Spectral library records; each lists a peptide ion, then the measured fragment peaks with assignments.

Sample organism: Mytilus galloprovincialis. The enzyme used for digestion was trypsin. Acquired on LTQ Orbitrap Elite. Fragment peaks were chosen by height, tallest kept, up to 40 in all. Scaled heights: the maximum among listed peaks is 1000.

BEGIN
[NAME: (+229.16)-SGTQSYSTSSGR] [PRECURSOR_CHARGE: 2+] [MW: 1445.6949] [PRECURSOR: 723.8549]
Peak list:
136.076 / 73 imm(Y) | 158.093 / 60 y1-NH3 |
175.119 / 111 y1 | 188.159 / 36 |
230.171 / 210 tag ion | 232.141 / 39 y2 |
251.248 / 296 | 255.261 / 287 |
259.275 / 281 | 261.269 / 363 |
317.202 / 68 b1 | 389.178 / 36 y4-NH3 |
406.206 / 45 y4 | 475.270 / 36 b3 |
507.250 / 45 y5 | 575.335 / 39 a4 |
603.331 / 99 b4 | 672.349 / 70 b5-H2O |
690.360 / 171 b5 | 757.347 / 33 y7 |
825.430 / 53 a6 | 844.382 / 108 y8 |
853.426 / 134 b6 | 940.451 / 103 b7 |
972.429 / 45 y9 | 1013.508 / 41 |
1119.163 / 51 | 1130.508 / 140 y11 |
1131.825 / 34 | 1217.540 / 204 |
1243.559 / 33 | 1244.546 / 51 |
1248.543 / 34 | 1271.558 / 93 |
1272.576 / 206 b11 | 1274.564 / 80 |
1288.576 / 221 | 1289.580 / 1000 |
1291.587 / 89 | 1292.586 / 322
END
Estimated probability: 99%

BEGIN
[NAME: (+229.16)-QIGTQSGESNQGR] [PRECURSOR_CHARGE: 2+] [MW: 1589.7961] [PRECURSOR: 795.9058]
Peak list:
158.093 / 47 y1-NH3 | 175.119 / 100 y1 |
230.170 / 351 tag ion | 247.197 / 44 |
253.242 / 310 | 255.261 / 338 |
259.274 / 274 | 261.269 / 318 |
330.234 / 236 a1 | 358.229 / 440 b1 |
360.197 / 43 y3 | 443.318 / 57 a2 |
444.257 / 575 | 445.761 / 726 |
457.215 / 41 y4-NH3 | 471.313 / 137 b2 |
528.333 / 76 b3 | 561.273 / 151 y5 |
629.380 / 90 b4 | 747.336 / 43 y7 |
757.443 / 85 b5 | 787.395 / 55 p-NH3++ |
834.370 / 93 y8 | 844.471 / 46 b6 |
901.491 / 64 b7 | 962.428 / 96 y9 |
1002.536 / 45 a8 | 1030.534 / 74 b8 |
1063.472 / 69 y10 | 1103.476 / 42 y11-NH3 |
1120.499 / 411 y11 | 1233.582 / 423 y12 |
1343.606 / 51 | 1361.639 / 104 |
1415.659 / 65 | 1416.654 / 221 |
1432.678 / 204 | 1433.679 / 1000 |
1435.684 / 232 | 1590.803 / 651 p
END
Estimated probability: 99%

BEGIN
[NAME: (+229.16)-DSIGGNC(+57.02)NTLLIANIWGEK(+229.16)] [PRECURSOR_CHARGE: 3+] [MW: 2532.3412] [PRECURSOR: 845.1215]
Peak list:
230.171 / 356 tag ion | 251.247 / 815 |
255.261 / 501 | 257.255 / 653 |
261.268 / 591 | 353.283 / 223 |
434.942 / 189 | 457.991 / 194 |
545.314 / 366 b3 | 562.339 / 498 y3 |
659.355 / 274 b5 | 672.355 / 178 |
748.417 / 1000 y4 | 761.419 / 187 |
773.397 / 600 b6 | 788.378 / 232 |
795.066 / 183 | 816.863 / 193 |
861.503 / 252 y5 | 903.860 / 200 |
929.473 / 183 | 933.430 / 755 b7 |
1010.632 / 195 | 1032.594 / 208 |
1046.573 / 314 y7 | 1047.469 / 446 b8 |
1106.341 / 227 | 1120.520 / 393 a9 |
1130.500 / 483 b9-H2O | 1148.506 / 793 b9 |
1153.284 / 200 | 1158.611 / 216 |
1159.254 / 216 | 1257.806 / 214 |
1261.608 / 373 b10 | 1472.259 / 218 |
1640.569 / 255 | 1641.305 / 247 |
1684.121 / 260 | 1911.625 / 277
END
Estimated probability: 99%

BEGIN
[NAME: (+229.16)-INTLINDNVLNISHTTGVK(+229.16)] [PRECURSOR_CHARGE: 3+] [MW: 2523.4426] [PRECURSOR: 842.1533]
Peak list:
110.071 / 471 imm(H) | 221.450 / 91 |
225.099 / 152 int(SH) | 230.077 / 121 int(ND) |
230.171 / 735 tag ion | 251.248 / 897 |
255.261 / 699 | 259.275 / 964 |
261.269 / 974 | 344.120 / 104 int(NDN) |
376.276 / 235 y1 | 457.298 / 106 b2 |
532.366 / 245 y3 | 558.344 / 405 b3 |
581.485 / 87 | 633.414 / 444 y4 |
671.430 / 909 b4 | 727.064 / 141 |
734.459 / 792 y5 | 769.611 / 151 |
779.437 / 100 | 784.511 / 816 b5 |
816.565 / 99 | 871.515 / 254 y6 |
898.555 / 166 b6 | 958.556 / 357 y7 |
1000.223 / 107 | 1013.579 / 538 b7 |
1127.628 / 1000 b8 | 1145.999 / 118 |
1165.292 / 122 | 1222.685 / 116 |
1226.689 / 211 b9 | 1344.839 / 109 |
1401.587 / 123 | 1486.459 / 135 |
1500.979 / 127 | 1571.049 / 130 |
1712.898 / 141 | 1976.746 / 147
END
Estimated probability: 99%

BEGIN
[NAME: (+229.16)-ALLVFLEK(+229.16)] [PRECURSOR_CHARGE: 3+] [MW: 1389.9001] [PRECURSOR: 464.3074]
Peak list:
103.325 / 269 | 120.081 / 1000 imm(F) |
153.676 / 250 | 284.969 / 283 |
290.846 / 244 | 301.207 / 298 b1 |
312.881 / 253 | 319.858 / 256 |
353.365 / 262 | 366.897 / 258 |
373.297 / 242 | 376.275 / 323 y1 |
396.588 / 340 | 414.291 / 302 b2 |
420.017 / 246 | 429.480 / 254 |
491.017 / 285 | 505.318 / 485 y2 |
527.375 / 506 b3 | 578.520 / 286 |
585.174 / 272 | 606.144 / 277 |
626.444 / 441 b4 | 685.143 / 292 |
692.368 / 337 | 721.751 / 318 |
781.299 / 344 | 816.757 / 331 |
858.840 / 376 | 904.150 / 371 |
923.883 / 392 | 948.506 / 455 |
975.621 / 384 | 975.710 / 378 |
986.171 / 413 | 1063.203 / 508 |
1188.254 / 541 | 1239.752 / 448 |
1279.477 / 427 | 1305.032 / 586
END
Estimated probability: 99%